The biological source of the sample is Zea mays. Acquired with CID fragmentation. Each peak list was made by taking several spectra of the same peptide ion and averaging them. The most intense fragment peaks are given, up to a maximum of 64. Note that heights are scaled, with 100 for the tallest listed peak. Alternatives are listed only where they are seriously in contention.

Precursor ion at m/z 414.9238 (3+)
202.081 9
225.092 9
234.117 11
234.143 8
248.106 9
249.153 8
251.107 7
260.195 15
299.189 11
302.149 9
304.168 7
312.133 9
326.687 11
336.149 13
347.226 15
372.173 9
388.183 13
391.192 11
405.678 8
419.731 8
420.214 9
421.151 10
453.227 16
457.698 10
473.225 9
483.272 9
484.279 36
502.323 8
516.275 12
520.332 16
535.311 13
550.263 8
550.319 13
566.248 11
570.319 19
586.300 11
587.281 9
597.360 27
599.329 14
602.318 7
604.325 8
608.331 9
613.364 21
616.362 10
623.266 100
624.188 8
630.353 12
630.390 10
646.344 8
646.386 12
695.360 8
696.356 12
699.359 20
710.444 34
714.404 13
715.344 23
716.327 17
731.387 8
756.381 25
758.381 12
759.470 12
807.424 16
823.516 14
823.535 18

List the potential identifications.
{"KQYLLLHSLK": 0.99}

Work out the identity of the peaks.
260.195 y2, 299.189 y5++, 347.226 y3, 420.214 b3, 483.272 b8-H2O++, 484.279 y4, 516.275 b4-NH3, 597.360 y5, 646.386 b5, 710.444 y6, 759.470 b6, 823.535 y7